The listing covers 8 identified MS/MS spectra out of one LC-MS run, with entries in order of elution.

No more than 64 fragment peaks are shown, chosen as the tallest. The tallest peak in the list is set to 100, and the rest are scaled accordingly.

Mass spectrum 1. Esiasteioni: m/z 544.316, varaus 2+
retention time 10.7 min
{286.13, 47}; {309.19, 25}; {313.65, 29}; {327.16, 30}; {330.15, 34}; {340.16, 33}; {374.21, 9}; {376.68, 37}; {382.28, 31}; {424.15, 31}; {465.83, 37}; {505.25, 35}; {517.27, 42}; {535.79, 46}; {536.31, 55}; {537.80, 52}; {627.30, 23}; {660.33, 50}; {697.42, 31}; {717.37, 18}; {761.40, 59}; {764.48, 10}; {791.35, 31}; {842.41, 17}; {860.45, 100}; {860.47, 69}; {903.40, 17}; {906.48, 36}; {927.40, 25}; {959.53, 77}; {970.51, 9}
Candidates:
1. KVVTQGTAQR: 0.99
Peak annotations:
{286.13, 47} ?; {309.19, 25} ?; {313.65, 29} ?; {327.16, 30} ?; {330.15, 34} ?; {340.16, 33} ?; {374.21, 9} y3; {376.68, 37} ?; {382.28, 31} ?; {424.15, 31} ?; {465.83, 37} ?; {505.25, 35} ?; {517.27, 42} ?; {535.79, 46} prec-NH3++; {536.31, 55} ?; {537.80, 52} ?; {627.30, 23} ?; {660.33, 50} y6; {697.42, 31} ?; {717.37, 18} ?; {761.40, 59} y7; {764.48, 10} ?; {791.35, 31} ?; {842.41, 17} ?; {860.45, 100} ?; {860.47, 69} y8; {903.40, 17} ?; {906.48, 36} ?; {927.40, 25} ?; {959.53, 77} y9; {970.51, 9} ?

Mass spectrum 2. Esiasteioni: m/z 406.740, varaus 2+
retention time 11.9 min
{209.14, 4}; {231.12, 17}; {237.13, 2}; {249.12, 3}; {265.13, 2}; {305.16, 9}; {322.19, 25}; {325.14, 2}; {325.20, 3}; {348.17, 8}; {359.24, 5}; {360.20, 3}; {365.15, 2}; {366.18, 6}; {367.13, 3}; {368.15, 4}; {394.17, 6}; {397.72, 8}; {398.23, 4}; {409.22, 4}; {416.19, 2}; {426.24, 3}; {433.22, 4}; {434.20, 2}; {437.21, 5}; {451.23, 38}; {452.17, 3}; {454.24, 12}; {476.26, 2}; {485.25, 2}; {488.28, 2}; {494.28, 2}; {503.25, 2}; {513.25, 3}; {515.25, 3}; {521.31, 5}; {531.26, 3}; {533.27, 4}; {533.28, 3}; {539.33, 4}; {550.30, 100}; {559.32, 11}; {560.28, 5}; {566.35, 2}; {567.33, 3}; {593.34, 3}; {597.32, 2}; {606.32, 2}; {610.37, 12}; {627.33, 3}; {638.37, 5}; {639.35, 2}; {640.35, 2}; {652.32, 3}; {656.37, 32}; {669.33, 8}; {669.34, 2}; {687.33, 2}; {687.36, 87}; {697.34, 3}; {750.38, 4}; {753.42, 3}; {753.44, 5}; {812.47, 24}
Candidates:
1. RPAEIAR: 0.95
Peak annotations:
{209.14, 4} ?; {231.12, 17} ?; {237.13, 2} b2-NH3; {249.12, 3} ?; {265.13, 2} ?; {305.16, 9} ?; {322.19, 25} ?; {325.14, 2} ?; {325.20, 3} b3; {348.17, 8} ?; {359.24, 5} y3; {360.20, 3} ?; {365.15, 2} ?; {366.18, 6} ?; {367.13, 3} ?; {368.15, 4} ?; {394.17, 6} ?; {397.72, 8} ?; {398.23, 4} ?; {409.22, 4} ?; {416.19, 2} ?; {426.24, 3} ?; {433.22, 4} ?; {434.20, 2} ?; {437.21, 5} b4-NH3; {451.23, 38} ?; {452.17, 3} ?; {454.24, 12} b4; {476.26, 2} ?; {485.25, 2} ?; {488.28, 2} y4; {494.28, 2} ?; {503.25, 2} ?; {513.25, 3} ?; {515.25, 3} ?; {521.31, 5} ?; {531.26, 3} ?; {533.27, 4} ?; {533.28, 3} ?; {539.33, 4} a5; {550.30, 100} b5-NH3; {559.32, 11} y5; {560.28, 5} ?; {566.35, 2} ?; {567.33, 3} b5; {593.34, 3} ?; {597.32, 2} ?; {606.32, 2} ?; {610.37, 12} a6; {627.33, 3} ?; {638.37, 5} b6; {639.35, 2} y6-NH3; {640.35, 2} ?; {652.32, 3} ?; {656.37, 32} y6; {669.33, 8} ?; {669.34, 2} ?; {687.33, 2} ?; {687.36, 87} ?; {697.34, 3} ?; {750.38, 4} ?; {753.42, 3} ?; {753.44, 5} ?; {812.47, 24} prec

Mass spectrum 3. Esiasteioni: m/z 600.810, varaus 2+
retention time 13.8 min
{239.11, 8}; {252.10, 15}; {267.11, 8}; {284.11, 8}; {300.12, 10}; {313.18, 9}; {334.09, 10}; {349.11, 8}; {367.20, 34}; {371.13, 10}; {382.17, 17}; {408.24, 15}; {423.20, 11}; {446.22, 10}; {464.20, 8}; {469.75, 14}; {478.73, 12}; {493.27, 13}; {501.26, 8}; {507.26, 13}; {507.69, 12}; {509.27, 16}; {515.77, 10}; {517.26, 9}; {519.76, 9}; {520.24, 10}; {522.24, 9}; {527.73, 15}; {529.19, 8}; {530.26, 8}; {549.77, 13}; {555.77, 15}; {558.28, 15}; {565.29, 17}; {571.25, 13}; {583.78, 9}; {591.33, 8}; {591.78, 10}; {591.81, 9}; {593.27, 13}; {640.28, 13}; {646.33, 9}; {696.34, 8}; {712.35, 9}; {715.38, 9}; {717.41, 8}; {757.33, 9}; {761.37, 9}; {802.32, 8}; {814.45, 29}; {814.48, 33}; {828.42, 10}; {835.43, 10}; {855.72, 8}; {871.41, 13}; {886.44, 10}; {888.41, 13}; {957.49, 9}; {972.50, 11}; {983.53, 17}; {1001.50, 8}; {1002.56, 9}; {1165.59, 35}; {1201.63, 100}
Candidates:
1. AQLQNHAAYGK: 0.90
Peak annotations:
{239.11, 8} ?; {252.10, 15} ?; {267.11, 8} ?; {284.11, 8} ?; {300.12, 10} ?; {313.18, 9} ?; {334.09, 10} ?; {349.11, 8} ?; {367.20, 34} y3; {371.13, 10} ?; {382.17, 17} ?; {408.24, 15} ?; {423.20, 11} ?; {446.22, 10} ?; {464.20, 8} ?; {469.75, 14} ?; {478.73, 12} ?; {493.27, 13} ?; {501.26, 8} y9++; {507.26, 13} ?; {507.69, 12} ?; {509.27, 16} y5; {515.77, 10} ?; {517.26, 9} ?; {519.76, 9} ?; {520.24, 10} ?; {522.24, 9} ?; {527.73, 15} ?; {529.19, 8} ?; {530.26, 8} ?; {549.77, 13} ?; {555.77, 15} ?; {558.28, 15} ?; {565.29, 17} y10++; {571.25, 13} ?; {583.78, 9} ?; {591.33, 8} ?; {591.78, 10} ?; {591.81, 9} prec-H2O++; {593.27, 13} ?; {640.28, 13} ?; {646.33, 9} y6; {696.34, 8} ?; {712.35, 9} ?; {715.38, 9} ?; {717.41, 8} ?; {757.33, 9} ?; {761.37, 9} ?; {802.32, 8} ?; {814.45, 29} ?; {814.48, 33} ?; {828.42, 10} ?; {835.43, 10} ?; {855.72, 8} ?; {871.41, 13} y8-NH3; {886.44, 10} ?; {888.41, 13} ?; {957.49, 9} ?; {972.50, 11} ?; {983.53, 17} ?; {1001.50, 8} y9; {1002.56, 9} ?; {1165.59, 35} ?; {1201.63, 100} ?

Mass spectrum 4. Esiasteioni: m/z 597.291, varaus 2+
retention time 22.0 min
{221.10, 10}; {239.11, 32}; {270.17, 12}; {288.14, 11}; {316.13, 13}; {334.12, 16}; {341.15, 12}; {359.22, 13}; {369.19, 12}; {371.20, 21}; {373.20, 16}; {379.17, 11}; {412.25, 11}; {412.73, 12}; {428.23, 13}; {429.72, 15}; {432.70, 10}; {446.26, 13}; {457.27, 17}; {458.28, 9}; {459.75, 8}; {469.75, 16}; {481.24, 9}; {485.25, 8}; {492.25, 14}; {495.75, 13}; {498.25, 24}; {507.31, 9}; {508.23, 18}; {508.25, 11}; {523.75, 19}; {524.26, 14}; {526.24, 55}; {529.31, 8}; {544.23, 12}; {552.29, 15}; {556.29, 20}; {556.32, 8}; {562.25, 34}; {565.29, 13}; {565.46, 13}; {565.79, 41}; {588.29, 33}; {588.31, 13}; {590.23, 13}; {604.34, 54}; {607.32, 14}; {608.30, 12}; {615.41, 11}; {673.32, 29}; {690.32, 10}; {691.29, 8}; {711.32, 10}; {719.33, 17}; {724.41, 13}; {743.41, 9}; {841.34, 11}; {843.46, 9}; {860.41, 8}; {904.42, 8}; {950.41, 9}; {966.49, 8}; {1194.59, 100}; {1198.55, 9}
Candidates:
1. FGM(+15.99)THFVNPK: 0.90
Peak annotations:
{221.10, 10} ?; {239.11, 32} ?; {270.17, 12} ?; {288.14, 11} ?; {316.13, 13} ?; {334.12, 16} b3-H2O; {341.15, 12} ?; {359.22, 13} ?; {369.19, 12} ?; {371.20, 21} y6++; {373.20, 16} ?; {379.17, 11} ?; {412.25, 11} ?; {412.73, 12} ?; {428.23, 13} ?; {429.72, 15} ?; {432.70, 10} ?; {446.26, 13} ?; {457.27, 17} y4; {458.28, 9} ?; {459.75, 8} ?; {469.75, 16} ?; {481.24, 9} ?; {485.25, 8} ?; {492.25, 14} ?; {495.75, 13} ?; {498.25, 24} ?; {507.31, 9} ?; {508.23, 18} ?; {508.25, 11} ?; {523.75, 19} y9++; {524.26, 14} ?; {526.24, 55} ?; {529.31, 8} ?; {544.23, 12} ?; {552.29, 15} ?; {556.29, 20} ?; {556.32, 8} ?; {562.25, 34} ?; {565.29, 13} ?; {565.46, 13} ?; {565.79, 41} ?; {588.29, 33} ?; {588.31, 13} ?; {590.23, 13} b5; {604.34, 54} y5; {607.32, 14} ?; {608.30, 12} ?; {615.41, 11} ?; {673.32, 29} ?; {690.32, 10} ?; {691.29, 8} ?; {711.32, 10} ?; {719.33, 17} ?; {724.41, 13} ?; {743.41, 9} ?; {841.34, 11} ?; {843.46, 9} ?; {860.41, 8} ?; {904.42, 8} ?; {950.41, 9} b8; {966.49, 8} ?; {1194.59, 100} ?; {1198.55, 9} ?

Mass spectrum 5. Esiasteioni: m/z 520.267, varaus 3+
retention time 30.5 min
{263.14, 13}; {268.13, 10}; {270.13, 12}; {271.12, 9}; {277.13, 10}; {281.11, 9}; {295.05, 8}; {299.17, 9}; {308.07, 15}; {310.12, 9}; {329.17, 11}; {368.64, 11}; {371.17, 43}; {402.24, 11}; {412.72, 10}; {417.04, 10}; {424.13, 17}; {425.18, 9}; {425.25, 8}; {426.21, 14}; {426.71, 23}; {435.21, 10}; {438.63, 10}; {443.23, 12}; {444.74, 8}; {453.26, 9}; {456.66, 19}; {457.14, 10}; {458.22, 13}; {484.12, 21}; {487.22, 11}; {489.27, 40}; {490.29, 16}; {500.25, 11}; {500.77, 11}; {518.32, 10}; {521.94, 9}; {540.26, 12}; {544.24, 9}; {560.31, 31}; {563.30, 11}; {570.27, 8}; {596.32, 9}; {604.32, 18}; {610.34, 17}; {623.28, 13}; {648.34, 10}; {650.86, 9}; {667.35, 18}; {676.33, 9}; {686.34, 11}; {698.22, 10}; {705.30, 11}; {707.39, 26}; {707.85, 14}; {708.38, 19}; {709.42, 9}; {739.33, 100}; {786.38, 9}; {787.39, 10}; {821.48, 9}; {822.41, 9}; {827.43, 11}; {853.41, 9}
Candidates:
1. RMHAGADLFANVTR: 0.90
Peak annotations:
{263.14, 13} ?; {268.13, 10} b5-H2O++; {270.13, 12} ?; {271.12, 9} b2-NH3; {277.13, 10} b5++; {281.11, 9} ?; {295.05, 8} ?; {299.17, 9} ?; {308.07, 15} ?; {310.12, 9} ?; {329.17, 11} ?; {368.64, 11} ?; {371.17, 43} ?; {402.24, 11} ?; {412.72, 10} ?; {417.04, 10} ?; {424.13, 17} ?; {425.18, 9} ?; {425.25, 8} ?; {426.21, 14} ?; {426.71, 23} b8++; {435.21, 10} ?; {438.63, 10} ?; {443.23, 12} ?; {444.74, 8} ?; {453.26, 9} ?; {456.66, 19} ?; {457.14, 10} ?; {458.22, 13} ?; {484.12, 21} ?; {487.22, 11} ?; {489.27, 40} y4; {490.29, 16} ?; {500.25, 11} b9++; {500.77, 11} ?; {518.32, 10} ?; {521.94, 9} ?; {540.26, 12} ?; {544.24, 9} ?; {560.31, 31} y5; {563.30, 11} ?; {570.27, 8} ?; {596.32, 9} ?; {604.32, 18} ?; {610.34, 17} ?; {623.28, 13} ?; {648.34, 10} ?; {650.86, 9} ?; {667.35, 18} ?; {676.33, 9} ?; {686.34, 11} ?; {698.22, 10} ?; {705.30, 11} ?; {707.39, 26} y6; {707.85, 14} ?; {708.38, 19} ?; {709.42, 9} ?; {739.33, 100} b7; {786.38, 9} ?; {787.39, 10} ?; {821.48, 9} ?; {822.41, 9} ?; {827.43, 11} ?; {853.41, 9} ?

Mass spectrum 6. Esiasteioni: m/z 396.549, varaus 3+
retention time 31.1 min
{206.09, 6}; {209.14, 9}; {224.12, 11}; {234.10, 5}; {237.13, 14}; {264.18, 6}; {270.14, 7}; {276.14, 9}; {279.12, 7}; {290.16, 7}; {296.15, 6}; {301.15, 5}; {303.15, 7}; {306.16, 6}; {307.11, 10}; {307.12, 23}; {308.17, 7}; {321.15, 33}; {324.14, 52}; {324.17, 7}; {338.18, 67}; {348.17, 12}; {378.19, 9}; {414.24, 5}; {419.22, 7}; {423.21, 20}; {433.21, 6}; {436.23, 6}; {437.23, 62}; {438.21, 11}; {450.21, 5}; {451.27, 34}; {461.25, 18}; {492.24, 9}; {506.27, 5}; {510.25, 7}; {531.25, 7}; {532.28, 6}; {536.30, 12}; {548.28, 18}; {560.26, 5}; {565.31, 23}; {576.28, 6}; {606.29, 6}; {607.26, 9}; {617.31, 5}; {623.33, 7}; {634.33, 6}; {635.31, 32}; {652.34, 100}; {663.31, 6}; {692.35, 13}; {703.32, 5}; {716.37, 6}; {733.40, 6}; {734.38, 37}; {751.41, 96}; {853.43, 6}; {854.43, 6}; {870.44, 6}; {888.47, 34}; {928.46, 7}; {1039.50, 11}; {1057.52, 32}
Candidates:
1. LWHVSNIYR: 0.99
Peak annotations:
{206.09, 6} ?; {209.14, 9} int HV-CO; {224.12, 11} ?; {234.10, 5} ?; {237.13, 14} int HV; {264.18, 6} ?; {270.14, 7} ?; {276.14, 9} ?; {279.12, 7} ?; {290.16, 7} ?; {296.15, 6} int WH-CO; {301.15, 5} int VSN; {303.15, 7} ?; {306.16, 6} int HVS-H2O; {307.11, 10} ?; {307.12, 23} ?; {308.17, 7} ?; {321.15, 33} y2-NH3; {324.14, 52} int WH; {324.17, 7} int HVS; {338.18, 67} y2; {348.17, 12} ?; {378.19, 9} ?; {414.24, 5} int VSNI; {419.22, 7} b3-H2O; {423.21, 20} int WHV; {433.21, 6} ?; {436.23, 6} y7-NH3++; {437.23, 62} b3; {438.21, 11} int HVSN; {450.21, 5} ?; {451.27, 34} y3; {461.25, 18} ?; {492.24, 9} ?; {506.27, 5} ?; {510.25, 7} int WHVS; {531.25, 7} ?; {532.28, 6} ?; {536.30, 12} b4; {548.28, 18} y4-NH3; {560.26, 5} ?; {565.31, 23} y4; {576.28, 6} ?; {606.29, 6} ?; {607.26, 9} ?; {617.31, 5} ?; {623.33, 7} b5; {634.33, 6} y5-H2O; {635.31, 32} y5-NH3; {652.34, 100} y5; {663.31, 6} ?; {692.35, 13} ?; {703.32, 5} ?; {716.37, 6} ?; {733.40, 6} y6-H2O; {734.38, 37} y6-NH3; {751.41, 96} y6; {853.43, 6} ?; {854.43, 6} ?; {870.44, 6} ?; {888.47, 34} y7; {928.46, 7} ?; {1039.50, 11} ?; {1057.52, 32} y8-NH3

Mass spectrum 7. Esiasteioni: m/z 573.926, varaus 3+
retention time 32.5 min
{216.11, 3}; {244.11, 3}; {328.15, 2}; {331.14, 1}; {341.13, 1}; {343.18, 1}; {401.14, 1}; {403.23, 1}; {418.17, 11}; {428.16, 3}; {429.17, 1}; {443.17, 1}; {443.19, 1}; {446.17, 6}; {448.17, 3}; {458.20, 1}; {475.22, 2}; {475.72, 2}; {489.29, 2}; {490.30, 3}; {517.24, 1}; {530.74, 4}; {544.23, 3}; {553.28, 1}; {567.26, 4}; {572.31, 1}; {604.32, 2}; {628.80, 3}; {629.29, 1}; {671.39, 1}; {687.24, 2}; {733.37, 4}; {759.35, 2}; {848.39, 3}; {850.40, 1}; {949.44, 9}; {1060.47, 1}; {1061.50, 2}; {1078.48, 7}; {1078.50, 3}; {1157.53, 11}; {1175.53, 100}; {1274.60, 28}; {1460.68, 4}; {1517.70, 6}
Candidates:
1. DSGWVPETDEDKWR: 0.99
Peak annotations:
{216.11, 3} int GW-CO; {244.11, 3} int GW; {328.15, 2} ?; {331.14, 1} int SGW; {341.13, 1} ?; {343.18, 1} int GWV; {401.14, 1} ?; {403.23, 1} ?; {418.17, 11} a4; {428.16, 3} b4-H2O; {429.17, 1} ?; {443.17, 1} ?; {443.19, 1} ?; {446.17, 6} b4; {448.17, 3} ?; {458.20, 1} ?; {475.22, 2} y7++; {475.72, 2} y7++ isotope; {489.29, 2} y3; {490.30, 3} ?; {517.24, 1} ?; {530.74, 4} y8-H2O++; {544.23, 3} ?; {553.28, 1} ?; {567.26, 4} ?; {572.31, 1} ?; {604.32, 2} y4; {628.80, 3} y10-H2O++; {629.29, 1} y10-NH3++; {671.39, 1} ?; {687.24, 2} ?; {733.37, 4} y5; {759.35, 2} y12++; {848.39, 3} y6; {850.40, 1} ?; {949.44, 9} y7; {1060.47, 1} y8-H2O; {1061.50, 2} ?; {1078.48, 7} y8; {1078.50, 3} ?; {1157.53, 11} y9-H2O; {1175.53, 100} y9; {1274.60, 28} y10; {1460.68, 4} y11; {1517.70, 6} y12

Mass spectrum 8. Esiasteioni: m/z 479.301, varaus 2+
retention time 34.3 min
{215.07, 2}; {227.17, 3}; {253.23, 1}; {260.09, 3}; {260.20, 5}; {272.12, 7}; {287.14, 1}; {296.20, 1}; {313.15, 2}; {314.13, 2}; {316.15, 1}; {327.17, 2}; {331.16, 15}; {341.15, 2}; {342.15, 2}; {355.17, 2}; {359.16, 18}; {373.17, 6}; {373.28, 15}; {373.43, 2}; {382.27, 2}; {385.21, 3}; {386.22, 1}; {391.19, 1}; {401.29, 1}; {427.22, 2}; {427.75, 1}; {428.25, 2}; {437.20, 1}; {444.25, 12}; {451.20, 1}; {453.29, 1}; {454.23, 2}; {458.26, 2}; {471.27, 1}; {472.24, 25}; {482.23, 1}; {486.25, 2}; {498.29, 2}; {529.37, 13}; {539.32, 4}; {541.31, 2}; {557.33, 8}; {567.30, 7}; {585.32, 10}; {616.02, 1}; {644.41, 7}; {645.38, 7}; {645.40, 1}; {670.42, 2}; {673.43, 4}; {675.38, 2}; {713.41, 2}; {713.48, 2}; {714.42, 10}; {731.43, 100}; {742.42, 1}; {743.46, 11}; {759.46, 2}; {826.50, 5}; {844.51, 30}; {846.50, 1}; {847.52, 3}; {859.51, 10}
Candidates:
1. ILSDGVILK: 0.99
Peak annotations:
{215.07, 2} ?; {227.17, 3} b2; {253.23, 1} ?; {260.09, 3} int SDG; {260.20, 5} y2; {272.12, 7} int DGV; {287.14, 1} ?; {296.20, 1} b3-H2O; {313.15, 2} ?; {314.13, 2} ?; {316.15, 1} ?; {327.17, 2} ?; {331.16, 15} ?; {341.15, 2} ?; {342.15, 2} ?; {355.17, 2} ?; {359.16, 18} int SDGV; {373.17, 6} int LSDG; {373.28, 15} y3; {373.43, 2} ?; {382.27, 2} ?; {385.21, 3} int DGVI; {386.22, 1} ?; {391.19, 1} ?; {401.29, 1} ?; {427.22, 2} ?; {427.75, 1} ?; {428.25, 2} ?; {437.20, 1} ?; {444.25, 12} ?; {451.20, 1} ?; {453.29, 1} ?; {454.23, 2} ?; {458.26, 2} ?; {471.27, 1} ?; {472.24, 25} ?; {482.23, 1} ?; {486.25, 2} ?; {498.29, 2} ?; {529.37, 13} y5; {539.32, 4} ?; {541.31, 2} ?; {557.33, 8} a6; {567.30, 7} ?; {585.32, 10} b6; {616.02, 1} ?; {644.41, 7} ?; {645.38, 7} ?; {645.40, 1} ?; {670.42, 2} ?; {673.43, 4} ?; {675.38, 2} ?; {713.41, 2} y7-H2O; {713.48, 2} ?; {714.42, 10} ?; {731.43, 100} y7; {742.42, 1} ?; {743.46, 11} ?; {759.46, 2} ?; {826.50, 5} y8-H2O; {844.51, 30} y8; {846.50, 1} ?; {847.52, 3} ?; {859.51, 10} ?

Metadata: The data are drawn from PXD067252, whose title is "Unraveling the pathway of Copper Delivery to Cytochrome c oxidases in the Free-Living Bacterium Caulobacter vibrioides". In terms of species, the sample is from Caulobacter vibrioides NA1000. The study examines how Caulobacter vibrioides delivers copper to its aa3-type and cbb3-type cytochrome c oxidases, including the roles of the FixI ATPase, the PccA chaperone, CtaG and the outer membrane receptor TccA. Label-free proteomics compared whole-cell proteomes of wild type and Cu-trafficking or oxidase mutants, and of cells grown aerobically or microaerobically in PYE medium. Conditions of this sample: strain: NA1000; material: whole cells. Digestion enzyme: trypsin. The experiment used timsTOF Pro as its mass spectrometer.